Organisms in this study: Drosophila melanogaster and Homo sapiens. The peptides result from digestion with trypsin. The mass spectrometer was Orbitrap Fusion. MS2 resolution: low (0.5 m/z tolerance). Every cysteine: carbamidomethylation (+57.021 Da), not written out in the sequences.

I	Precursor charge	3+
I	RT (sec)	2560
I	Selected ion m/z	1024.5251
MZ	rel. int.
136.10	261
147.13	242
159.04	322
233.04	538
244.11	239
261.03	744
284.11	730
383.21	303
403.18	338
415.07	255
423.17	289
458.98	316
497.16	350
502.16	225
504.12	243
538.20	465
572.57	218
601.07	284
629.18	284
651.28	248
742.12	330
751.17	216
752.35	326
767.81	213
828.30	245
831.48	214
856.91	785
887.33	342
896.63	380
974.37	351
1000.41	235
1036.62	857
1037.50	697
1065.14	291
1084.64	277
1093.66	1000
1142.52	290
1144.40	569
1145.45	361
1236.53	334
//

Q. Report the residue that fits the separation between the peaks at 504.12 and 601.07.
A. The residue matching the gap of 96.95 is proline (P), residue mass 97.05.

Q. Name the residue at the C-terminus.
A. K (lysine).

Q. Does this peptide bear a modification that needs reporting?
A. No, none.

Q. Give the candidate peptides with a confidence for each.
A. MEENPWVNPIAEQYLLGISHVIDYLK
How sure: 99%

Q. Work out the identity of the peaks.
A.
| m/z | ion |
|---|---|
| 147.13 | y1 |
| 423.17 | y3 |
| 538.20 | y4 |
| 651.28 | y5 |
| 887.33 | y7 |
| 974.37 | y8 |
| 1144.40 | y10 |
| 572.57 | y10(2+) |
| 629.18 | y11(2+) |
| 767.81 | y13(2+) |
| 831.48 | y14(2+) |
| 1036.62 | y18(2+) |
| 1093.66 | y19(2+) |
| 1236.53 | y21(2+) |
| 856.91 | y22(3+) |
| 261.03 | b2 |
| 504.12 | b4 |
| 601.07 | b5 |
| 1000.41 | b8 |
| 233.04 | a2 |
| 159.04 | imm. W |
| 1145.45 | y10 iso1 |

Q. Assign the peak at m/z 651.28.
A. For m/z 651.28, the assignment is y5: the last 5 residues (IDYLK), charge 1+.

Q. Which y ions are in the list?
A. y1, y3, y4, y5, y7, y8, y10, y11, y13, y14, y18, y19, y21 and y22.